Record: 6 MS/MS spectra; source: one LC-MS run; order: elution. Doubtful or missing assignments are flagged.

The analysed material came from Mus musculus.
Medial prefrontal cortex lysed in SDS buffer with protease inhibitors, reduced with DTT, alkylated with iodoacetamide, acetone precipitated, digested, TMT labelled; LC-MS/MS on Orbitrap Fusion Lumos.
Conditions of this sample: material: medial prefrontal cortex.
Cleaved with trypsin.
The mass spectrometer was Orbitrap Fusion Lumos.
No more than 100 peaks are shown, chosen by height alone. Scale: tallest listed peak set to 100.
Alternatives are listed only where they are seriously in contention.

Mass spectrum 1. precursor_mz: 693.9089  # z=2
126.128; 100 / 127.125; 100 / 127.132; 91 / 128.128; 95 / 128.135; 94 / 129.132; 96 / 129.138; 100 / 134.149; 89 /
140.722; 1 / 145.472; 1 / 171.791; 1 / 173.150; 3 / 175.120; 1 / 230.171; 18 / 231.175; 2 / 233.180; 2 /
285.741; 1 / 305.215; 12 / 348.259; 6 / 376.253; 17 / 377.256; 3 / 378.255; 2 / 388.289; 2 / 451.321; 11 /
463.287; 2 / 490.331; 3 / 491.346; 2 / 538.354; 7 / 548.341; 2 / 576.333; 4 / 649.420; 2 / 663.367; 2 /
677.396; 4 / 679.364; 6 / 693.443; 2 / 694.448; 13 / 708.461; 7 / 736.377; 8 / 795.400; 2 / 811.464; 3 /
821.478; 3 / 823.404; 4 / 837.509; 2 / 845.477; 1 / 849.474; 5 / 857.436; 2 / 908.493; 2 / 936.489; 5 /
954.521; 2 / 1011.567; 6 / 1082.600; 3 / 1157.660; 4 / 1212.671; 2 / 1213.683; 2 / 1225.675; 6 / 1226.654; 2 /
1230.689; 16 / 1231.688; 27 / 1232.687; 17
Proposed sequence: [TMTpro]-ASSEGLSK[TMTpro]
Confidence: high
Also possible: nothing close
Calculated monoisotopic mass: 1385.8011 Da
Error: +1.5 ppm
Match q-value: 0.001
Identified fragments: 129.138 tag reporter | 127.125 tag reporter | 126.128 tag reporter | 129.132 tag reporter | 128.128 tag reporter | 128.135 tag reporter | 127.132 tag reporter | 134.149 tag reporter | 376.253 b1 | 305.215 cleaved tag | 451.321 y1 | 736.377 b5 | 708.461 y4 | 538.354 y2 | 1011.567 y7 | 679.364 b4 | 348.259 a1 | 936.489 b7 | 849.474 b6 | 377.256 b1 13C | 837.509 y5 | 463.287 b2

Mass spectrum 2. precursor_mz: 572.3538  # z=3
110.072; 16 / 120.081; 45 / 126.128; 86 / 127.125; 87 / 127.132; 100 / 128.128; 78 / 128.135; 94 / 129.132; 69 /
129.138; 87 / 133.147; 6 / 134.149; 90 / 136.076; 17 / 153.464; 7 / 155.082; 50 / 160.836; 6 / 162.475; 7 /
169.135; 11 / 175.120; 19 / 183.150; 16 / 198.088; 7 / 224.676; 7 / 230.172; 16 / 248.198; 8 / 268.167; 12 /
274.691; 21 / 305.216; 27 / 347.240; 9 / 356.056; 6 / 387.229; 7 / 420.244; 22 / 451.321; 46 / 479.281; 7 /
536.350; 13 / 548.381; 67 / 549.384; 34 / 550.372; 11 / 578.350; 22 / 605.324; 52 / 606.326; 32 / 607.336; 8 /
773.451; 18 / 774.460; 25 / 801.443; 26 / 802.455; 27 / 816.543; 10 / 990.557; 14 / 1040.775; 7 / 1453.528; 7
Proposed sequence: [TMTpro]-DQGPVVPGLPK[TMTpro]
Confidence: high
Also possible: nothing close
Calculated monoisotopic mass: 1714.0275 Da
Error: +7.1 ppm
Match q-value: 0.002
Identified fragments: 127.132 tag reporter | 128.135 tag reporter | 134.149 tag reporter | 127.125 tag reporter | 129.138 tag reporter | 126.128 tag reporter | 128.128 tag reporter | 129.132 tag reporter | 548.381 y2 | 605.324 b3 | 451.321 y1 | 549.384 y2 13C | 606.326 b3 13C | 305.216 cleaved tag | 801.443 b5 | 420.244 b1 | 274.691 y2^2 | 773.451 a5 | 268.167 PGL internal | 133.147 tag reporter

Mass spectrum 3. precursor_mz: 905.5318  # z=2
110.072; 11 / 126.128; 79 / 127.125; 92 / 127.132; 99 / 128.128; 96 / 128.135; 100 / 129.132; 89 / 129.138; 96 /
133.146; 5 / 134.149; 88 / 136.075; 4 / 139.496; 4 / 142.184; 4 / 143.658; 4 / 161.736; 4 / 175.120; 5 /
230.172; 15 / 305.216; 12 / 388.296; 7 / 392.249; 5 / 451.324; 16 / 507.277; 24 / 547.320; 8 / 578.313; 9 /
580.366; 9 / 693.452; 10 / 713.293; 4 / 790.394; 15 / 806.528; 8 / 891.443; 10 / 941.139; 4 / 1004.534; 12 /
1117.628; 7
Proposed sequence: [TMTpro]-SDAPDTLLLEK[TMTpro]
Confidence: high
Also possible: nothing close
Calculated monoisotopic mass: 1809.0381 Da
Error: +6.1 ppm
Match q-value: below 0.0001
Identified fragments: 128.135 tag reporter | 127.132 tag reporter | 128.128 tag reporter | 129.138 tag reporter | 127.125 tag reporter | 129.132 tag reporter | 134.149 tag reporter | 126.128 tag reporter | 507.277 b2 | 451.324 y1 | 790.394 b5 | 1004.534 b7 | 305.216 cleaved tag | 891.443 b6 | 693.452 y3 | 580.366 y2 | 578.313 b3 | 806.528 y4 | 1117.628 b8 | 133.146 tag reporter | 392.249 b1

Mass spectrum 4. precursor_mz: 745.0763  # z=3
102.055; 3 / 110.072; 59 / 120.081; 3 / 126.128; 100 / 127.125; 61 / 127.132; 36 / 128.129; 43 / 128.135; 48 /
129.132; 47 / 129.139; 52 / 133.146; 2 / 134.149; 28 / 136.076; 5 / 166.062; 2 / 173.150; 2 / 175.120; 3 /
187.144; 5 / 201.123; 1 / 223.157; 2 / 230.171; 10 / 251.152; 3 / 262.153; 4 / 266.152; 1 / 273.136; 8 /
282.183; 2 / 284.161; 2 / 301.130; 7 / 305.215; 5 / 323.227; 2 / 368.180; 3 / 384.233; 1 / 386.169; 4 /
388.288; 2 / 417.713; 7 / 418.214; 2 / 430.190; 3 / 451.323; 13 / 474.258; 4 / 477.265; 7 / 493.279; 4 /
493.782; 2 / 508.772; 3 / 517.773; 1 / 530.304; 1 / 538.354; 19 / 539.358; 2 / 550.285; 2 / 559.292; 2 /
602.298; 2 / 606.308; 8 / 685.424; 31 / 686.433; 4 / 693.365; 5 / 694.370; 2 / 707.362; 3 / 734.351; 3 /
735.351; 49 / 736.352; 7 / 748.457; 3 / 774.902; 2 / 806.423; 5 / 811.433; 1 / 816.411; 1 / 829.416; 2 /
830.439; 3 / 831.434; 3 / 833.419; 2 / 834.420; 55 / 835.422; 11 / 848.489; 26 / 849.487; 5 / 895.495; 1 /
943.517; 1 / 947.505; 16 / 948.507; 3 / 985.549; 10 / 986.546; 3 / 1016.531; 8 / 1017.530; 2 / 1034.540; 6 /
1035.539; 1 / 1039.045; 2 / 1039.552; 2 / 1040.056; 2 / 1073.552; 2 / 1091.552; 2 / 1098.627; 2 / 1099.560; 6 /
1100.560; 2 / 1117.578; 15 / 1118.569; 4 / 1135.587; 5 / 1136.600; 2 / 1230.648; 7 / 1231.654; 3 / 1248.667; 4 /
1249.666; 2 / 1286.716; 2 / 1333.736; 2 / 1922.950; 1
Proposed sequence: [TMTpro]-GDEEVISTLHYFSK[TMTpro]
Confidence: high
Also possible: nothing close
Calculated monoisotopic mass: 2232.1923 Da
Error: +6.6 ppm
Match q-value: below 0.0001
Identified fragments: 126.128 tag reporter | 127.125 tag reporter | 110.072 H immonium | 834.420 b5 | 129.139 tag reporter | 735.351 b4 | 128.135 tag reporter | 129.132 tag reporter | 128.129 tag reporter | 127.132 tag reporter | 685.424 y3 | 134.149 tag reporter | 848.489 y4 | 538.354 y2 | 947.505 b6 | 1117.578 b8-18 | 451.323 y1 | 835.422 b5 13C | 985.549 y5 | 606.308 b3 | 1016.531 b7-18 | 273.136 HY-28 internal | 301.130 HY internal | 1230.648 b9-18 | 736.352 b4 13C | 477.265 b2 | 1034.540 b7 | 849.487 y4 13C | 136.076 Y immonium | 305.215 cleaved tag | 693.365 b10^2 | 806.423 a5 | 1135.587 b8 | 686.433 y3 13C | 1248.667 b9 | 493.279 y5^2 | 102.055 E immonium | 707.362 a4 | 1231.654 b9-18 13C | 251.152 LH internal | 120.081 F immonium | 948.507 b6 13C | 986.546 y5 13C | 133.146 tag reporter | 1249.666 b9 13C | 1286.716 y8 | 223.157 LH-28 internal | 539.358 y2 13C | 1098.627 y6 | 1017.530 b7-18 13C | 1136.600 b8 13C | 774.902 b11^2 | 493.782 y5^2 13C | 816.411 b5-18 | 201.123 IS internal | 1035.539 b7 13C

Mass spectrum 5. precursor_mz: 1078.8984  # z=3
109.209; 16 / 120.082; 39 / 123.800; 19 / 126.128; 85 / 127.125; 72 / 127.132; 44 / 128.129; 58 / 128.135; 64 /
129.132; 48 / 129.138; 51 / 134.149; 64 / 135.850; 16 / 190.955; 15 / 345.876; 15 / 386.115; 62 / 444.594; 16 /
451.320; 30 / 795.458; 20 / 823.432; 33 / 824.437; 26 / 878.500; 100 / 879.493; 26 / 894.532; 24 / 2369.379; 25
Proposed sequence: [TMTpro]-GVTTTNPLDEQEAAFESVFVETNK[TMTpro]
Confidence: low
Also possible: nothing close
Identified fragments: 878.500 b6 | 126.128 tag reporter | 127.125 tag reporter | 134.149 tag reporter | 128.135 tag reporter | 128.129 tag reporter | 129.138 tag reporter | 129.132 tag reporter | 127.132 tag reporter | 120.082 F immonium | 823.432 y12^2 | 451.320 y1 | 894.532 y5 | 795.458 y4

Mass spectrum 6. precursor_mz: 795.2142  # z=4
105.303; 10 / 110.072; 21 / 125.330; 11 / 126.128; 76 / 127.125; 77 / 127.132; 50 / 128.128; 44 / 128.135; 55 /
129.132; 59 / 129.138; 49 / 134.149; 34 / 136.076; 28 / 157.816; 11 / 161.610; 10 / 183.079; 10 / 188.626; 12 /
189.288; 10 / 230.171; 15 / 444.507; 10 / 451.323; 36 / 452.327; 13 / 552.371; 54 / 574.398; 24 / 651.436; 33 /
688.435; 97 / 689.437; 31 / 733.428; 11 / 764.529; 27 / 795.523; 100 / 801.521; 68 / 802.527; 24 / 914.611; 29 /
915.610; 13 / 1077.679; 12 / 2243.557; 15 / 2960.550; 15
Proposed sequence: [TMTpro]-VGLNLLYAQTVSDIEHGWILVTK[TMTpro]
Confidence: fairly high
Also possible: nothing close
Calculated monoisotopic mass: 3176.8095 Da
Error: +5.7 ppm
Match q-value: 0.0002
Identified fragments: 688.435 b4 | 127.125 tag reporter | 126.128 tag reporter | 801.521 b5 | 129.132 tag reporter | 128.135 tag reporter | 552.371 y2 | 127.132 tag reporter | 129.138 tag reporter | 128.128 tag reporter | 451.323 y1 | 134.149 tag reporter | 651.436 y3 | 689.437 b4 13C | 914.611 b6 | 136.076 Y immonium | 764.529 y4 | 802.527 b5 13C | 574.398 b3 | 110.072 H immonium | 915.610 b6 13C | 452.327 y1 13C | 1077.679 b7